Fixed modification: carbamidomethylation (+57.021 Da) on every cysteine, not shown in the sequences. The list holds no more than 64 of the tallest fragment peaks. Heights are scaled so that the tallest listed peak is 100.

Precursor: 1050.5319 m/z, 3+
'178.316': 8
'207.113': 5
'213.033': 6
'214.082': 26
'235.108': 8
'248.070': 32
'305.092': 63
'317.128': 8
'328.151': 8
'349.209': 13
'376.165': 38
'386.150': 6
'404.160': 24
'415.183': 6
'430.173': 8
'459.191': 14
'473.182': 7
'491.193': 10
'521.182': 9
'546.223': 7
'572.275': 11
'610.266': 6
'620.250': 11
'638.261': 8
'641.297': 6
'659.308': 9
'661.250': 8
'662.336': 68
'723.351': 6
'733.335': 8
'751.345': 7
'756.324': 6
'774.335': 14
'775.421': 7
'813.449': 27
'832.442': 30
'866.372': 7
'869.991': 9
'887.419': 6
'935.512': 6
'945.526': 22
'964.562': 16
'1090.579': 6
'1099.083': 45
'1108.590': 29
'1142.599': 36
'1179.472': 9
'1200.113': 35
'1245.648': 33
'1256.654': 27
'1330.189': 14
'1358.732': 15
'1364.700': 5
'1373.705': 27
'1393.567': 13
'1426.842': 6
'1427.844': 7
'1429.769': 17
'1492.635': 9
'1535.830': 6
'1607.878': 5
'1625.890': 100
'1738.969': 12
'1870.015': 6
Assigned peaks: y3 +TTK at 349.209; y6 +PTD at 662.336; y7 +L at 775.421; y8 +G at 832.442; y9 +L at 945.526; y10 +Y at 1108.590; y11 +H at 1245.648; y12 +L at 1358.732; y13 +A at 1429.769; y15 +PV at 1625.890; y15 2+ at 813.449; y16 +L at 1738.969; y16 2+ at 869.991; y17 +M at 1870.015; y17 2+ at 935.512; y20 2+ +PTE at 1099.083; y21 2+ +S at 1142.599; y22 2+ +D at 1200.113; y23 2+ +L at 1256.654; y24 2+ +F at 1330.189; y25 2+ +S at 1373.705; b2 +SC at 248.070; b3 +G at 305.092; b4 +V at 404.160; b5 +S at 491.193; b6 +F at 638.261; b7 +L at 751.345; b8 +D at 866.372; y10-H2O at 1090.579; y15-H2O at 1607.878; y25-H2O 2+ at 1364.700; b4-H2O at 386.150; b5-H2O at 473.182; b6-H2O at 620.250; b7-H2O at 733.335; b13-H2O at 1393.567; a4 at 376.165; a6 at 610.266; a7 at 723.351; internal SF-CO at 207.113; internal SF at 235.108; internal CGV at 317.128; internal PTE at 328.151; internal SPTE at 415.183; internal PTEM at 459.191; internal PTEML at 572.275
Ranked matches:
1. SCGVSFLDSPTEMLPVALHYLGLPTDTTK 90%
Calculated mass: 3148.5461 Da | Precursor mass error: +8.8 ppm | Explained intensity: 84% | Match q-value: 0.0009 | Neutral mass: 3148.574 Da

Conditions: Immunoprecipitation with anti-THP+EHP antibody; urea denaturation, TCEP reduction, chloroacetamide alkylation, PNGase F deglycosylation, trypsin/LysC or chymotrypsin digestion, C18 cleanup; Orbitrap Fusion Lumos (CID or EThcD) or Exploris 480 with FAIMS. Sample details: organism: Homo sapiens; method: Orbitrap Fusion Lumos, trypsin digest, EThcD. The proteins were cleaved with trypsin. Fragmentation technique: HCD.